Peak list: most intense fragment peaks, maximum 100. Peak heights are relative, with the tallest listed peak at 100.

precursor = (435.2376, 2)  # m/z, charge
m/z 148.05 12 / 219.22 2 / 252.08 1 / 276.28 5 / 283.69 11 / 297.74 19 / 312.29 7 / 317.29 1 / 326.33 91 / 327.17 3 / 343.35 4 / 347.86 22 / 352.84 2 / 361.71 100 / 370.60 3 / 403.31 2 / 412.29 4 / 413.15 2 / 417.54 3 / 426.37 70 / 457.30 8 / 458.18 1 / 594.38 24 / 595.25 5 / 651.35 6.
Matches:
1. (+229.16)-IGGHGAE, probability 0.98
Modified residues: a TMT 6/10/11-plex tag on the N-terminus
Theoretical neutral mass: 868.4606 Da
Explained intensity: 85%
Bonds covered: 5 of 6
Termini: one end was not made by the enzyme
Order not fixed by the main ion series: none
Ion assignments: y1 (148.05) | y2 (219.22) | y3 (276.28) | b1 (343.35) | b3 (457.30) | b4 (594.38) | b4++ (297.74) | b5 (651.35) | b5++ (326.33) | b6++ (361.71) | prec-H2O++ (426.37) | b3 iso1 (458.18) | b4 iso1 (595.25)

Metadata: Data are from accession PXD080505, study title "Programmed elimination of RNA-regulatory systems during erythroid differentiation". The study covers Homo sapiens and Mus musculus. enzyme=trypsin. Dissociation method: CID. Low-resolution MS/MS; allow 0.5 m/z on fragment masses.